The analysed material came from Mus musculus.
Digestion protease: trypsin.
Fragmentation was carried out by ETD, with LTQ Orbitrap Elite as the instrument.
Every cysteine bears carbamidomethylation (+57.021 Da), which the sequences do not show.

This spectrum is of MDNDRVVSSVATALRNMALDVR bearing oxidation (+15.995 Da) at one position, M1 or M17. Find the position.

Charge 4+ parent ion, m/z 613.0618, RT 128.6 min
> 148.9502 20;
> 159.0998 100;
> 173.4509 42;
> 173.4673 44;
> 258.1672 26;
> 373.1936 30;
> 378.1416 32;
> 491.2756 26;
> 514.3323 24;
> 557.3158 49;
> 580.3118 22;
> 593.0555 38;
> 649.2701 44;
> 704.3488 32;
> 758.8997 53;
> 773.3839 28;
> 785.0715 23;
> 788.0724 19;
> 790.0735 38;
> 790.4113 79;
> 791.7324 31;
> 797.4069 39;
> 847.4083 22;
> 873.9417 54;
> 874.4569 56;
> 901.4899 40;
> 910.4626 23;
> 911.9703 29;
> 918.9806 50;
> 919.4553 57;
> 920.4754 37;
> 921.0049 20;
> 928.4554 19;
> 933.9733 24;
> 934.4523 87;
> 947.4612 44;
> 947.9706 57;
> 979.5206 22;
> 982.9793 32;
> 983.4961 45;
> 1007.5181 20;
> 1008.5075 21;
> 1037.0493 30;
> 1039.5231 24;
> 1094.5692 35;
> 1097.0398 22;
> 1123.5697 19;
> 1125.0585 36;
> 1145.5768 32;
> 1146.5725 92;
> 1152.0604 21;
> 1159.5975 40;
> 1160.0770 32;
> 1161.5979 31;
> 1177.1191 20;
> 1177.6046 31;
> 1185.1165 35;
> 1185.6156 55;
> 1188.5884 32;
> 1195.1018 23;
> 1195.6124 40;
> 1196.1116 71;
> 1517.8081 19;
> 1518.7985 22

It is on M17, making the peptide MDNDRVVSSVATALRNM[Oxidation]ALDVR. ion(s): c(5) at 649.2701, z(14)++ at 758.8997 and c(16)++ at 873.9417 | fits: M17 | does not fit: M1.

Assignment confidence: near certain, 98%
Ions assigned: 159.0998 -> z(1); 258.1672 -> z(2); 373.1936 -> z(3); 557.3158 -> z(5); 704.3488 -> z(6); 758.8997 -> z(14)++; 901.4899 -> z(17)++; 1037.0493 -> z(19)++; 378.1416 -> c(3); 649.2701 -> c(5); 847.4083 -> c(7); 873.9417 -> c(16)++; 947.4612 -> c(17)++; 982.9793 -> c(18)++; 1039.5231 -> c(19)++; 1097.0398 -> c(20)++; 1146.5725 -> c(21)++; 1517.8081 -> z(14)+H; 947.9706 -> c(17)++ isotope; 1518.7985 -> z(14)+H isotope